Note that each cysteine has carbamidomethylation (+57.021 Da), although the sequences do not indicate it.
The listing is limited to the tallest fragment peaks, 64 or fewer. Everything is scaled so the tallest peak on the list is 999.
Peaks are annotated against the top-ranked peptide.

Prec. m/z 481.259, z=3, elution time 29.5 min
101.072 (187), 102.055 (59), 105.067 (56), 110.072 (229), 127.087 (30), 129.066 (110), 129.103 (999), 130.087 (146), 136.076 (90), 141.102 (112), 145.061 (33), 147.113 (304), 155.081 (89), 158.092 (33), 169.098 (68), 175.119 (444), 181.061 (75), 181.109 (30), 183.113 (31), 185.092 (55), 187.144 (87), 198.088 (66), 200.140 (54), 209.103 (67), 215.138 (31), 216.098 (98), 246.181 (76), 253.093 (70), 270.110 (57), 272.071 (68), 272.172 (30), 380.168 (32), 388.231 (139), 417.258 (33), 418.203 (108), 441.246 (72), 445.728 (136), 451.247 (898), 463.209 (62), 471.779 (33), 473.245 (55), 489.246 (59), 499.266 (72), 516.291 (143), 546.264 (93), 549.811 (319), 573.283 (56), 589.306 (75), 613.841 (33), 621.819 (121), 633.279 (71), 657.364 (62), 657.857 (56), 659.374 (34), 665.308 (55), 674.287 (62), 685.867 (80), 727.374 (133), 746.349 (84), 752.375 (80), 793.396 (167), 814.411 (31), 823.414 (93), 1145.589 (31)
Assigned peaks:
| m/z | ion |
|---|---|
| 147.11 | y(1)+ |
| 246.18 | y(2)+ |
| 659.37 | y(6)+ |
| 1145.59 | y(11)+ |
| 621.82 | y(12)++ |
| 685.87 | y(13)++ |
| 200.14 | b(2)+ |
| 129.10 | y(1)-H2O+ |
| 130.09 | y(1)-NH3+ |
| 183.11 | b(2)-NH3+ |
| 169.10 | b(4)-NH3++ |
| 101.07 | Q immonium |
| 102.06 | E immonium |
ID: AKPGDEGKVEQGVK (confidence 90%)
Modified residues: none; Monoisotopic mass: 1440.7573 Da; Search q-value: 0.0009; Order not fixed by the main ion series: G4-K8, V9-G12

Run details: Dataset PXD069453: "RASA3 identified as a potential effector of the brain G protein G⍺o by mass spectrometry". Sampled organism(s): Mus musculus. The sample: material: whole brain lysate immunoprecipitate; treatment: anti-Gαo IP, GDP; dose: 100 µM nucleotide; extract: gel plug in-gel tryptic digest. The protease used was trypsin. The peptides were measured on Q Exactive Plus.